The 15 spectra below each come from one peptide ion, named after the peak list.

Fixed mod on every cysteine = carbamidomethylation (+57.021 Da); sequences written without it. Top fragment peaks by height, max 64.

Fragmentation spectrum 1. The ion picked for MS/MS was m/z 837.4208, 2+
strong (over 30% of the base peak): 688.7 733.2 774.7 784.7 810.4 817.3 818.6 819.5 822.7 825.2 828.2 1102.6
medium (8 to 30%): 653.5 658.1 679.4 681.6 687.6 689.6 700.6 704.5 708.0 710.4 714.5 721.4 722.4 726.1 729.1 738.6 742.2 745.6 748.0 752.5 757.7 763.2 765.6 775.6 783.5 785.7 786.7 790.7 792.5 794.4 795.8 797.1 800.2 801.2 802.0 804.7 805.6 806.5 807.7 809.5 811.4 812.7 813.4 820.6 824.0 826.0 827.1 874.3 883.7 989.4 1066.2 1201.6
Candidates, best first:
- SNLASVIDGPSTVNDGK (0.90)
Error: +0.2 ppm
Share of listed intensity explained: 16%
Bond coverage: 5 of 16
Organism: Ceratopteris richardii
Annotation: {"800.2": "b8 or y8-NH3", "817.3": "y8", "828.2": "precursor-H2O^2+", "874.3": "y9", "989.4": "y10", "1102.6": "y11", "1201.6": "y12"}

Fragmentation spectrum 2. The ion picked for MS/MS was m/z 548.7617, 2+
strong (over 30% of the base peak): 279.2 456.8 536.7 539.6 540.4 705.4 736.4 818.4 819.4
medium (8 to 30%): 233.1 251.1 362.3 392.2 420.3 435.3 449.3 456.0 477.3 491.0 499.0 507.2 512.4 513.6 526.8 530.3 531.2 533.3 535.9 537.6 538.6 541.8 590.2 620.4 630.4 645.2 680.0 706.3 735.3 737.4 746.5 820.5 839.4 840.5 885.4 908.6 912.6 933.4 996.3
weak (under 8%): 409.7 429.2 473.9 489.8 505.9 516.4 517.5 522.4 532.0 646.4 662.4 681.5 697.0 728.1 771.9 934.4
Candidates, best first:
- YDIDLDSQK (0.99)
Error: +0.4 ppm
Share of listed intensity explained: 41%
Bond coverage: 5 of 8
Organism: Ceratopteris richardii
Annotation: {"251.1": "a2", "279.2": "b2", "362.3": "y3", "392.2": "b3", "409.7": "y7^2+", "477.3": "y4", "507.2": "b4", "539.6": "precursor-H2O^2+", "590.2": "y5", "620.4": "b5", "705.4": "y6", "706.3": "y6 iso1", "735.3": "b6", "818.4": "y7", "819.4": "y7 iso1", "933.4": "y8 or b8-NH3"}

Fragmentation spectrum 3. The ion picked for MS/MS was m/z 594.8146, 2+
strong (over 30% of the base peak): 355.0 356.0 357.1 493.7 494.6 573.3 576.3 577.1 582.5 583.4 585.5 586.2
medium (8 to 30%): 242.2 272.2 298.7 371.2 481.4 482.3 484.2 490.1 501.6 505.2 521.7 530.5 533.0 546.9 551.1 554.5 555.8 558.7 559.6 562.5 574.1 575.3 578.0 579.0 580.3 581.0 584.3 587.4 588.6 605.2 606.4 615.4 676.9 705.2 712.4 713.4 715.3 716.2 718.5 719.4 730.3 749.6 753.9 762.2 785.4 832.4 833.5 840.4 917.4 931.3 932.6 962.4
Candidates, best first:
- TGVVLNEAETR (0.99)
Error: +0.0 ppm
Share of listed intensity explained: 17%
Bond coverage: 4 of 10
Organism: Ceratopteris richardii
Annotation: {"357.1": "b4", "585.5": "precursor-H2O^2+", "605.2": "y5", "719.4": "y6", "832.4": "y7", "931.3": "y8"}

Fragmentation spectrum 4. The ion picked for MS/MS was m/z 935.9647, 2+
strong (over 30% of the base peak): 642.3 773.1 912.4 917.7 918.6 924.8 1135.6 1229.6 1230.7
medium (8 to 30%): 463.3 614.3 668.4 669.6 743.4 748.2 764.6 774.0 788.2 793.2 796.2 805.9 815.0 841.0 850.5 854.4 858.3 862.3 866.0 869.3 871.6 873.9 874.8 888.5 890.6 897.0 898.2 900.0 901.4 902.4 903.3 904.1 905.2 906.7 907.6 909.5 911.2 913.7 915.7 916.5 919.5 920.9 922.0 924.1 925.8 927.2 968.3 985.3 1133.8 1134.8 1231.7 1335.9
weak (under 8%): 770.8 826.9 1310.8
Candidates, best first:
- FLDEHPGGDDVILSATGK (0.90)
Error: +2.1 ppm
Share of listed intensity explained: 24%
Bond coverage: 5 of 17
Organism: Ceratopteris richardii
Annotation: {"463.3": "y5", "614.3": "a5", "642.3": "b5", "796.2": "b7", "805.9": "y16^2+", "903.3": "y9", "904.1": "y9 iso1", "927.2": "precursor-H2O^2+", "968.3": "b9", "1229.6": "y13", "1230.7": "y13 iso1"}

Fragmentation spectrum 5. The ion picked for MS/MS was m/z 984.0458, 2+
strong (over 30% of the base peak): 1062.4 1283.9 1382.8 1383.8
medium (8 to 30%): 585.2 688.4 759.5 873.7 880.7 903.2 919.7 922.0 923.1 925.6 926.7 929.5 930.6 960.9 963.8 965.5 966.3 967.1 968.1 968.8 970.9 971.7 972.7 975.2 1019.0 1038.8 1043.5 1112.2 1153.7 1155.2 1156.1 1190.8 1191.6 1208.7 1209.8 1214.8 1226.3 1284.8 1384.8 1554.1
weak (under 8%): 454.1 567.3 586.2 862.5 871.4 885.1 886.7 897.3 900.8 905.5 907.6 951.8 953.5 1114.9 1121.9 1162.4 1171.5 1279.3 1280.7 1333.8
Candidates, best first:
- DDIAGLPATALGLAAQAALSK (0.90)
Error: +1.8 ppm
Share of listed intensity explained: 40%
Bond coverage: 7 of 20
Organism: Ceratopteris richardii
Annotation: {"454.1": "b5-H2O", "567.3": "b6-H2O", "585.2": "b6", "586.2": "b6 iso1", "688.4": "y7", "759.5": "y8", "907.6": "b10-H2O", "925.6": "b10", "926.7": "y20^2+", "929.5": "y10", "975.2": "precursor-H2O^2+", "1190.8": "b13-H2O", "1191.6": "b13-H2O iso1", "1208.7": "b13", "1209.8": "b13 iso1", "1214.8": "y13", "1333.8": "b15-NH3", "1382.8": "y15", "1383.8": "y15 iso1"}

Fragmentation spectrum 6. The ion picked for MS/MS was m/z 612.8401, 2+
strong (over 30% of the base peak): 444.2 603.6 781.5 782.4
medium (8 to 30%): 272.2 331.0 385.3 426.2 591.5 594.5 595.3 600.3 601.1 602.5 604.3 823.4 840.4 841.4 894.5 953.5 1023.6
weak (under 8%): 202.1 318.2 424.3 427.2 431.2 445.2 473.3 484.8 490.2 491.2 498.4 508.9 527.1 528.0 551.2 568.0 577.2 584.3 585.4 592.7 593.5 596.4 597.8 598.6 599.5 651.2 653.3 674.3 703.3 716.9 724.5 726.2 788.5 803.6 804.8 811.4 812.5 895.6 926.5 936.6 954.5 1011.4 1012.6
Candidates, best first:
- NSELPWILPR (0.99)
Error: -0.5 ppm
Share of listed intensity explained: 58%
Bond coverage: 6 of 9
Organism: Ceratopteris richardii
Annotation: {"202.1": "b2", "272.2": "y2", "331.0": "b3", "385.3": "y3", "426.2": "b4-H2O", "444.2": "b4", "445.2": "b4 iso1", "498.4": "y4", "603.6": "precursor-H2O^2+", "781.5": "y6", "782.4": "y6 iso1", "823.4": "b7-NH3", "840.4": "b7", "841.4": "b7 iso1", "894.5": "y7", "895.6": "y7 iso1", "936.6": "b8-NH3", "953.5": "b8", "954.5": "b8 iso1", "1023.6": "y8"}

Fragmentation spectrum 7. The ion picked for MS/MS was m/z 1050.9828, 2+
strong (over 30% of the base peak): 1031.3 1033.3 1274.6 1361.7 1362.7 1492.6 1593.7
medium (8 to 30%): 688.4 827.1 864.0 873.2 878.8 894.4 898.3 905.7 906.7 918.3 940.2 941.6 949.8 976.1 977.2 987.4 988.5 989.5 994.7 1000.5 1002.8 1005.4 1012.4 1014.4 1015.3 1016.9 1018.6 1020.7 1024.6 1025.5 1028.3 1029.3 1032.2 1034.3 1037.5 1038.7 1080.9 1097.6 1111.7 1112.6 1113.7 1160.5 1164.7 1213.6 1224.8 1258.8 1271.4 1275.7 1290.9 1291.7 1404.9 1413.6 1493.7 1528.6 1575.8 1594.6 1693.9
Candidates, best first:
- GFGFVTMSNEDEVNEALNK (0.90)
Error: +1.9 ppm
Share of listed intensity explained: 32%
Bond coverage: 7 of 18
Organism: Ceratopteris richardii
Annotation: {"688.4": "y6", "1031.3": "y9", "1032.2": "y9 iso1", "1160.5": "y10", "1274.6": "y11", "1275.7": "y11 iso1", "1361.7": "y12", "1362.7": "y12 iso1", "1413.6": "b13", "1492.6": "y13", "1493.7": "y13 iso1", "1593.7": "y14", "1594.6": "y14 iso1"}

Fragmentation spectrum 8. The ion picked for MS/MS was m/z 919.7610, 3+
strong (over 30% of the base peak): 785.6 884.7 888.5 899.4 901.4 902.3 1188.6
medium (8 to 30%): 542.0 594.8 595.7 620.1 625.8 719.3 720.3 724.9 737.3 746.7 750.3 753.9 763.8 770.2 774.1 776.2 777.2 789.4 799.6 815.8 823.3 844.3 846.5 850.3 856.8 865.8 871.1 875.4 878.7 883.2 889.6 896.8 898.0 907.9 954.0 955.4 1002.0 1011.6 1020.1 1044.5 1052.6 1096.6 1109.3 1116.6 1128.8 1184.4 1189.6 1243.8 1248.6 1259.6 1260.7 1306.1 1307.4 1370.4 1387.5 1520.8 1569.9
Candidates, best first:
- DRPTAITTEQQEQAPENEPMTQDK (0.99)
Error: +1.9 ppm
Share of listed intensity explained: 33%
Bond coverage: 12 of 23
Organism: Ceratopteris richardii
Annotation: {"719.3": "y6", "785.6": "b14^2+", "823.3": "y14^2+", "955.4": "b17^2+", "1002.0": "y17^2+", "1020.1": "b18^2+", "1052.6": "y18^2+", "1096.6": "b10-NH3", "1109.3": "y19^2+", "1188.6": "y10", "1189.6": "y10 iso1", "1243.8": "y22^2+", "1248.6": "b22^2+", "1259.6": "y11", "1260.7": "y11 iso1", "1306.1": "b23^2+", "1387.5": "y12", "1569.9": "b14"}

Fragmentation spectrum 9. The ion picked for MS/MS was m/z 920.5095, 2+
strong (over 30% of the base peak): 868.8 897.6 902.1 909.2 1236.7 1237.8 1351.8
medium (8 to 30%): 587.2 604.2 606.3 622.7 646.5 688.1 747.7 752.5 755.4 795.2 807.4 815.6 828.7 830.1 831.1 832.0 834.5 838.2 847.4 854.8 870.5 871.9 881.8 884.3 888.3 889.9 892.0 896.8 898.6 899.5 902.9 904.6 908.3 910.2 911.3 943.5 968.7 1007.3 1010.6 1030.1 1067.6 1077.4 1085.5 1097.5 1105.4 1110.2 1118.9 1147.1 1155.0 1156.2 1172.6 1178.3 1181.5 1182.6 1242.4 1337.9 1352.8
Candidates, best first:
- FVELDPELPLALLDQK (0.90)
Error: +0.8 ppm
Share of listed intensity explained: 27%
Bond coverage: 4 of 15
Organism: Ceratopteris richardii
Annotation: {"604.2": "b5", "897.6": "y8", "898.6": "y8 iso1", "943.5": "b8", "1010.6": "y9", "1236.7": "y11", "1237.8": "y11 iso1", "1351.8": "y12", "1352.8": "y12 iso1"}

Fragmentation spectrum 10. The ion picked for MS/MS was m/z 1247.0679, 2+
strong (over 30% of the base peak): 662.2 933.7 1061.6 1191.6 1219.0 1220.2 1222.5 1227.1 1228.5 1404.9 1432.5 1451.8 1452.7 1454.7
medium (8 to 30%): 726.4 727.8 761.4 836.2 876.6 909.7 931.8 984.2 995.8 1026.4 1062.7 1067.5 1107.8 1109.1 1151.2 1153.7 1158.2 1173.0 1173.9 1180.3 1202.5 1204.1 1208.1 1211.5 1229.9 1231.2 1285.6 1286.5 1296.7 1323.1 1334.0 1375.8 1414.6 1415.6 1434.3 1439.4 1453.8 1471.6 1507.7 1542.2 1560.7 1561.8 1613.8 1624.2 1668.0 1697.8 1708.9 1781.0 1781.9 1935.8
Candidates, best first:
- EPIAESSAM(ox)QDQEGATAVSVEEAK (0.90)
Error: -0.5 ppm
Share of listed intensity explained: 20%
Bond coverage: 5 of 23
Organism: Ceratopteris richardii
Annotation: {"662.2": "y6", "761.4": "y7", "933.7": "y9", "1061.6": "y11", "1062.7": "y11 iso1", "1285.6": "b12-H2O", "1286.5": "b12-H2O iso1", "1414.6": "b13-H2O", "1432.5": "b13", "1471.6": "b14-H2O", "1560.7": "b15", "1708.9": "y16", "1935.8": "y19-H2O"}

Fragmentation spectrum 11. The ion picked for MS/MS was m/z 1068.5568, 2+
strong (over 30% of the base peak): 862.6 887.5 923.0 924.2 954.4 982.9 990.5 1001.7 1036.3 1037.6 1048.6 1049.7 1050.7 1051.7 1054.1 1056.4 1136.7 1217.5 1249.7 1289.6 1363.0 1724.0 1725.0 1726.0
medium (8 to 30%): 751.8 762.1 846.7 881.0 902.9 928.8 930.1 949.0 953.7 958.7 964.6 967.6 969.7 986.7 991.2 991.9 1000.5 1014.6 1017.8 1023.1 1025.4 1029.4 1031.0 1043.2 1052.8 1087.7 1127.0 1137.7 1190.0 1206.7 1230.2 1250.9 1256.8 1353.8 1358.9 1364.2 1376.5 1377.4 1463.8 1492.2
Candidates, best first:
- GAANVPYTLLSPFSTQGLSGR (0.90)
Error: -1.0 ppm
Share of listed intensity explained: 28%
Bond coverage: 6 of 20
Organism: Ceratopteris richardii
Annotation: {"862.6": "y16^2+", "887.5": "b9", "1000.5": "b10", "1049.7": "y10", "1087.7": "b11", "1136.7": "y11", "1137.7": "y11 iso1", "1249.7": "y12", "1363.0": "y13", "1463.8": "y14", "1724.0": "y16", "1725.0": "y16 iso1"}

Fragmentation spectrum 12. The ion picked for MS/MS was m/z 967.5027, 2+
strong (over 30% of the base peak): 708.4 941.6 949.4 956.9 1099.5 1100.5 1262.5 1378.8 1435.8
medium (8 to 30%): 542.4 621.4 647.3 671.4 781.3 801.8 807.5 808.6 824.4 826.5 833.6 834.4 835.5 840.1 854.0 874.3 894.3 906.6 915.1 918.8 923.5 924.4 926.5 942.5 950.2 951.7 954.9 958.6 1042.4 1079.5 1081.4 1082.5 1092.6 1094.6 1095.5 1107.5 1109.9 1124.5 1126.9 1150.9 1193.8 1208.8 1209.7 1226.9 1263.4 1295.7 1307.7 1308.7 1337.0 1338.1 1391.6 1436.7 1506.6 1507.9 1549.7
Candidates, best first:
- VQASIGANTWVVSGTSQTK (0.99)
Error: +0.2 ppm
Share of listed intensity explained: 31%
Bond coverage: 10 of 18
Organism: Ceratopteris richardii
Annotation: {"621.4": "y6", "708.4": "y7", "807.5": "y8", "824.4": "b9-H2O", "854.0": "y17^2+", "906.6": "y9", "958.6": "precursor-H2O^2+", "1092.6": "y10", "1193.8": "y11", "1208.8": "b12-H2O", "1209.7": "b12-NH3", "1295.7": "b13-H2O", "1307.7": "y12", "1308.7": "y12 iso1", "1378.8": "y13", "1435.8": "y14", "1436.7": "y14 iso1"}

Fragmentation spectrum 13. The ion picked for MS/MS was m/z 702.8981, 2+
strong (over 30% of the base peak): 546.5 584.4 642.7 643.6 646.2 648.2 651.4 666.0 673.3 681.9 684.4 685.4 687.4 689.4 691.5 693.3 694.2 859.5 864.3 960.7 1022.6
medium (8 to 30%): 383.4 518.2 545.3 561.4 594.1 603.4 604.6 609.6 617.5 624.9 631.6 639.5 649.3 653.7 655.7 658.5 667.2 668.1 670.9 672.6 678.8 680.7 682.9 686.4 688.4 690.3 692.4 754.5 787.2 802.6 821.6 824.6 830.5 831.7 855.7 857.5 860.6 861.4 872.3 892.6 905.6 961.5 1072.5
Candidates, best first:
- GVLLYGIQEVWK (0.99)
Error: +0.3 ppm
Share of listed intensity explained: 25%
Bond coverage: 7 of 11
Annotation: {"383.4": "b4", "546.5": "b5", "561.4": "y4", "603.4": "b6", "624.9": "y10^2+", "689.4": "y5", "694.2": "precursor-H2O^2+", "802.6": "y6", "859.5": "y7", "860.6": "y7 iso1", "1022.6": "y8", "1072.5": "b10"}

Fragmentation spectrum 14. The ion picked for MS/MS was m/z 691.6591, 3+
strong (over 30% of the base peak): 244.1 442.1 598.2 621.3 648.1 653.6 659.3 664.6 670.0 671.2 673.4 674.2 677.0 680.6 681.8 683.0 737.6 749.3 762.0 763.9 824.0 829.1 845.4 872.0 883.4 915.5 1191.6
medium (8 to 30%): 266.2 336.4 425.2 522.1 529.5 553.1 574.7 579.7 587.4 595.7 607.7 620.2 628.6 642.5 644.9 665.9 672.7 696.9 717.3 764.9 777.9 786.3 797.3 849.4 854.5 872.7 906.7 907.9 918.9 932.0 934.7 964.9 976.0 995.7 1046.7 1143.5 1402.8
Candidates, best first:
- DQSSEGEKEAEPDDKPIAK (0.90)
Error: +0.4 ppm
Share of listed intensity explained: 22%
Bond coverage: 6 of 18
Organism: Ceratopteris richardii
Annotation: {"244.1": "b2", "336.4": "y6^2+", "522.1": "b10-H2O^2+", "595.7": "b11^2+", "653.6": "y18^3+", "671.2": "y12^2+ or y6", "763.9": "y14^2+", "786.3": "y7", "872.0": "y16^2+ or b16^2+", "883.4": "y8", "915.5": "y17^2+"}

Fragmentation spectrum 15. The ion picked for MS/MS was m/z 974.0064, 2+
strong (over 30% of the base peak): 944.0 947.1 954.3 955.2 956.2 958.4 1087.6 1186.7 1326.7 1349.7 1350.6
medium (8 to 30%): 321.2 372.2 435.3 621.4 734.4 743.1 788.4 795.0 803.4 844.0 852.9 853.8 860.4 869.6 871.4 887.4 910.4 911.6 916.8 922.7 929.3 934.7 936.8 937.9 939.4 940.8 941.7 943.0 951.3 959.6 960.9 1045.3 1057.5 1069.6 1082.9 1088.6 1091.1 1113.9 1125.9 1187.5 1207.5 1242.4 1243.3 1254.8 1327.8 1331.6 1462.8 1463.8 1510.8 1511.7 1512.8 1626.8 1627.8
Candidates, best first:
- LEELIYVESHLSNVSSK (0.99)
Error: -0.7 ppm
Share of listed intensity explained: 47%
Bond coverage: 11 of 16
Organism: Ceratopteris richardii
Annotation: {"321.2": "y3", "372.2": "b3", "621.4": "y6", "734.4": "y7", "788.4": "y14^2+", "852.9": "y15^2+", "860.4": "b7", "871.4": "y8", "958.4": "y9", "1087.6": "y10", "1088.6": "y10 iso1", "1186.7": "y11", "1187.5": "y11 iso1", "1326.7": "b11", "1327.8": "b11 iso1", "1349.7": "y12", "1350.6": "y12 iso1", "1462.8": "y13", "1463.8": "y13 iso1", "1510.8": "b13-NH3", "1511.7": "b13-NH3 iso1", "1626.8": "b14", "1627.8": "b14 iso1"}

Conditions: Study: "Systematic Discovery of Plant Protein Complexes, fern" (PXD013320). The sample analysed here came from Ceratopteris richardii. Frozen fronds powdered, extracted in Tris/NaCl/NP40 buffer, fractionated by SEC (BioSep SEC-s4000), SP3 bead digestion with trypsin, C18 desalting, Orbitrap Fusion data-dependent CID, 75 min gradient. Protein digestion was performed with trypsin. These spectra were measured on Orbitrap Fusion. Fragment masses are of low resolution, good to about 0.5 m/z.